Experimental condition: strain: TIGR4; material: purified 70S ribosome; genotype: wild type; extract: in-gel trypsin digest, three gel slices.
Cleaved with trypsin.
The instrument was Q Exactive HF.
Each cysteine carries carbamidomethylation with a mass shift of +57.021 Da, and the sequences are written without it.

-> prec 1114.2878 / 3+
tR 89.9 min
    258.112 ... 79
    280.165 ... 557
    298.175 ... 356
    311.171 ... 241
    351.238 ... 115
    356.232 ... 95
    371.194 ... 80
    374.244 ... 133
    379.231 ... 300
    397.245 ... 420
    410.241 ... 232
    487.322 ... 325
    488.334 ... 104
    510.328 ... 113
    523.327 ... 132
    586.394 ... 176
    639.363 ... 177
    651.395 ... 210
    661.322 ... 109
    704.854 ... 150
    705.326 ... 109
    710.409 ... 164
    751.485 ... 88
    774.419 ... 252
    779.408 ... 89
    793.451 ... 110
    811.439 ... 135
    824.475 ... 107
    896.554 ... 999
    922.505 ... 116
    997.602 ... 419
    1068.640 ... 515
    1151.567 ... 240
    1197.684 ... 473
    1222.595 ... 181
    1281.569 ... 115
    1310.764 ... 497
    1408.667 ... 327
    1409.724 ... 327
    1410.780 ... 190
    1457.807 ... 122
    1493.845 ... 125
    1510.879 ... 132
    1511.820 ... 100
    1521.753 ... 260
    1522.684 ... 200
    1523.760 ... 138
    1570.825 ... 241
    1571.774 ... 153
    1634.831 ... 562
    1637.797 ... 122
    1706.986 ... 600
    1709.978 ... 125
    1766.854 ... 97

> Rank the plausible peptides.
- KVGM[Oxidation]TQIFTEAGELIPVTVIEATPNVVLQVK 0.99

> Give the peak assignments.
y3	374.244
y4	487.322
y5	586.394
y8	896.554
y9	997.602
y10	1068.640
y11	1197.684
y12	1310.764
y14	1510.879
y16	1706.986
b6	661.322
b7	774.419
b10	1151.567
b11	1222.595
b13	1408.667
b13(2+)	704.854
b14	1521.753
b15	1634.831
y14-NH3	1493.845
int. PVT-H2O	280.165
int. PVT	298.175
int. PNV	311.171
int. AGEL	371.194
int. PVTV	397.245
int. PNVV	410.241
int. PVTVI	510.328

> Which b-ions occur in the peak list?
b6, b7, b10, b11, b13, b14 and b15.

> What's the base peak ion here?
You are looking at y8 at m/z 896.554, which corresponds to the last 8 residues (PNVVLQVK), charge 1+.